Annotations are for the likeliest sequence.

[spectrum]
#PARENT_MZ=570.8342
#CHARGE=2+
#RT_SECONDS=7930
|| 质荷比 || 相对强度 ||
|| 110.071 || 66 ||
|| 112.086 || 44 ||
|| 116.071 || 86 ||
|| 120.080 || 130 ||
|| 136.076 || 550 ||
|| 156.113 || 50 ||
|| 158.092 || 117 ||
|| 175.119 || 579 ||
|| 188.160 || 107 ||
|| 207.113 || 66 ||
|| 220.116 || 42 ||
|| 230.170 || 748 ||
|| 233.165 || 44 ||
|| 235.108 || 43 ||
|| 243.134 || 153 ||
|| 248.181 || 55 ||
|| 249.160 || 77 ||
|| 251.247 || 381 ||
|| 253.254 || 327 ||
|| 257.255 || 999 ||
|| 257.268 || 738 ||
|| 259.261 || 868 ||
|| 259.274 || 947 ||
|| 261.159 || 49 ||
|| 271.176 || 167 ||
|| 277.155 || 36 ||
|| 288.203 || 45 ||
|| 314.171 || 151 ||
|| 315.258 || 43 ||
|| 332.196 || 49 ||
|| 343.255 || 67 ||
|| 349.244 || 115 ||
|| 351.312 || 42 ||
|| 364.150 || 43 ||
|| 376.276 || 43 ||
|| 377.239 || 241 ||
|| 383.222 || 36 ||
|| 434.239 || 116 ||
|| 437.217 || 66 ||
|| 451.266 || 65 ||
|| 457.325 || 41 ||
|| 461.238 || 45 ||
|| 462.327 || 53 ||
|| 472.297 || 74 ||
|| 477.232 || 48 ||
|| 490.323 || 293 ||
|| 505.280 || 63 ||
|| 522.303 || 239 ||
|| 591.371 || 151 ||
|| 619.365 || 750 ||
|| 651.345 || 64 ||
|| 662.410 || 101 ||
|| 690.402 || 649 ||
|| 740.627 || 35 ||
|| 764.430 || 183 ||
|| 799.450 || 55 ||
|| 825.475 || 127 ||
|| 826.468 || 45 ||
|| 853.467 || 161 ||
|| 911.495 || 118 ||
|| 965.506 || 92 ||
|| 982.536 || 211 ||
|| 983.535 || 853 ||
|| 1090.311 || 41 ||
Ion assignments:
112.086,Imm-R-NH3
120.080,Imm-F
136.076,Imm-Y
158.092,y1-NH3
175.119,y1
230.170,whole tag
271.176,y2-NH3
288.203,y2
314.171,int LEA
349.244,a1
364.150,int EAY
377.239,b1
434.239,y3-NH3
451.266,y3
462.327,a2
477.232,int LEAY
490.323,b2
505.280,y4-NH3
522.303,y4
591.371,a3
619.365,b3
651.345,y5
662.410,a4
690.402,b4
764.430,y6
825.475,a5
853.467,b5
Interpretation: (tmt)-FLEAYIR
Estimated confidence: near certain
Precursor error: -0.3 ppm; Matched intensity: 46%; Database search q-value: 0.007; From protein: Amyloid beta A4 protein (MGAL_10B044903, A0A8B6FT12); Position in protein: 356-362; Taxon: Mytilus galloprovincialis; Measured neutral mass: 1139.654 Da

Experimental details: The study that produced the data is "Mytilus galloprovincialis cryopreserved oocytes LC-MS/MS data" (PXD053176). Species: Mytilus galloprovincialis. The sample: material: oocytes; multiplexed conditions: seawater control, DMSO 1.5 M, ethylene glycol 1.5 M, each cryoprotectant with flash freezing or monitored slow freezing; fraction: 6. Digestion protease: trypsin. The mass spectrometer was LTQ Orbitrap Elite.